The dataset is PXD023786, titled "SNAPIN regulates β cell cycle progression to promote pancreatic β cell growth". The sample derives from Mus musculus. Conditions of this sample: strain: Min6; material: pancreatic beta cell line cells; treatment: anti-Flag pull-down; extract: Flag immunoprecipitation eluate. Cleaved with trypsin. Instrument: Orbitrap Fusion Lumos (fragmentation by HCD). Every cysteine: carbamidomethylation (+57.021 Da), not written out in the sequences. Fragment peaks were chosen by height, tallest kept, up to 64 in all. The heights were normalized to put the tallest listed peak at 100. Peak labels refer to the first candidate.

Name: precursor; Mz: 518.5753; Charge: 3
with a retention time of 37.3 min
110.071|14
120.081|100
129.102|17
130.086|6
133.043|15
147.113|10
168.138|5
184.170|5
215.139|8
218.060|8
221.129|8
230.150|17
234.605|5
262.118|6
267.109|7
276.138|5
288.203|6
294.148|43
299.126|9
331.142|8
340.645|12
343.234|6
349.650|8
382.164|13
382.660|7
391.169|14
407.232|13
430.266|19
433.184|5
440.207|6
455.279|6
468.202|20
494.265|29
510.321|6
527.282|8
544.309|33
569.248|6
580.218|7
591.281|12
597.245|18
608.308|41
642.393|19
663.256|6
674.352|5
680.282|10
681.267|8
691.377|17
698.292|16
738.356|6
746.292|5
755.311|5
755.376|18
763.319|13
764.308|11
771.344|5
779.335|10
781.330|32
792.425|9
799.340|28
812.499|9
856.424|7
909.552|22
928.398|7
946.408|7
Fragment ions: y1 +K = 147.11; y2 +M[Oxidation] = 294.15; y3 +I = 407.23; y4 +S = 494.27; y5 +N = 608.31; y6 +F = 755.38; y7 +T = 856.42; b2 +CG = 218.06; b3 +I = 331.14; b4 +H = 468.20; b4²⁺ = 234.61; b5 +E = 597.25; b5²⁺ = 299.13; b6 +T = 698.29; b6²⁺ = 349.65; b7 +T = 799.34; b8 +F = 946.41; y1-H2O = 129.10; y1-NH3 = 130.09; y2-CH4SO = 230.15; y2-H2O = 276.14; y3-CH4SO = 343.23; y4-CH4SO = 430.27; y5-CH4SO = 544.31; y5-NH3 = 591.28; y6-CH4SO = 691.38; y6-NH3 = 738.36; y7-CH4SO = 792.43; b6-H2O = 680.28; b6-H2O²⁺ = 340.65; b7-H2O = 781.33; b7-H2O²⁺ = 391.17; b8-H2O = 928.40; a1 = 133.04; a4 = 440.21; a5 = 569.25; a7 = 771.34; internal FN = 262.12; internal HE = 267.11; H immonium = 110.07; F immonium = 120.08
Candidate sequences:
* CGIHETTFNSIM[Oxidation]K	99%
Modified residues: oxidation on M12
Molecular formula: C65H104N18O22S2
Monoisotopic mass: 1552.7014 Da
Explained intensity: 77%
Bonds covered: 11 of 12
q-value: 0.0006
Cleavage: one end was not made by the enzyme
Stretches of unproven order: C1-G2